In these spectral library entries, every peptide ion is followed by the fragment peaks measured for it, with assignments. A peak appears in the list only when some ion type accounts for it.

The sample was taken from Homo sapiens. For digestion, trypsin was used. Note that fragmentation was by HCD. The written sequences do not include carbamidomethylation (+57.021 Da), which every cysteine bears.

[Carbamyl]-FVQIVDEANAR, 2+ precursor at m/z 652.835
101.071 = 22% = Q immonium
120.081 = 83% = F immonium
163.087 = 100% = a1
175.119 = 33% = y1
191.082 = 83% = b1
228.135 = 34% = internal VQ
246.157 = 8% = y2
290.150 = 35% = b2
316.112 = 8% = internal DEA
360.197 = 9% = y3
431.236 = 25% = y4
542.267 = 9% = y5-H2O
560.279 = 53% = y5
675.306 = 53% = y6
774.376 = 83% = y7
887.459 = 52% = y8
997.503 = 9% = y9-H2O
1015.519 = 25% = y9
Certainty: 99%